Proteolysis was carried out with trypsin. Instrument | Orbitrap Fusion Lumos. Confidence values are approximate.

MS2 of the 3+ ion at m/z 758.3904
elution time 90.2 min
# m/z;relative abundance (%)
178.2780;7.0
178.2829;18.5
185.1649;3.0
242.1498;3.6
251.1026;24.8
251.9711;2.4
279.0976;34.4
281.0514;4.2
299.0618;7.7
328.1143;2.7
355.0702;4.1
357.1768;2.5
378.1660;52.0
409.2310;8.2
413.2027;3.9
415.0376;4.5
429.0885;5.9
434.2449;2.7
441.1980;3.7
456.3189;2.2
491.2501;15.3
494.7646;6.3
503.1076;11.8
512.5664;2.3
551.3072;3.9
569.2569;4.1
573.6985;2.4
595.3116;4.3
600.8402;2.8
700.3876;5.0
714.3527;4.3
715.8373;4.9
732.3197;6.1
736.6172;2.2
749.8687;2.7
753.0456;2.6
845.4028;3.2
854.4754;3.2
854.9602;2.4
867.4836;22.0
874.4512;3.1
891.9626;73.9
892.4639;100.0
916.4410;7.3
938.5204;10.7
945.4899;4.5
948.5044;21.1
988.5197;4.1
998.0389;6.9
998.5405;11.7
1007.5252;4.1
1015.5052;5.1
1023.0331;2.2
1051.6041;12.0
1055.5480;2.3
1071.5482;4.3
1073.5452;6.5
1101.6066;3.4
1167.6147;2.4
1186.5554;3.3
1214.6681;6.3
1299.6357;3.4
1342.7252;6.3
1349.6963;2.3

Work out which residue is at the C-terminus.
Arginine, written R.

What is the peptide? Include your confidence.
DYVIPDDIQYLAPFTLPHR 0.99

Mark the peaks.
892.4639 y15^2+ 13C, 891.9626 y15^2+, 378.1660 b3, 279.0976 b2, 251.1026 a2, 867.4836 y7, 948.5044 y16^2+, 491.2501 b4, 1051.6041 y9, 998.5405 y17^2+ 13C, 938.5204 y8, 409.2310 y3, 998.0389 y17^2+, 1214.6681 y10, 1342.7252 y11, 732.3197 internal PDDIQY, 569.2569 internal PDDIQ, 441.1980 internal IPDD, 242.1498 internal IQ, 328.1143 internal PDD, 434.2449 y7^2+, 357.1768 internal DIQ

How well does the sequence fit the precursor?
The error is -1.5 ppm, given a calculated m/z of 758.3915.

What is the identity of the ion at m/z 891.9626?
The ion observed at m/z 891.9626 is y15^2+. It represents the last 15 residues (PDDIQYLAPFTLPHR), charge 2+.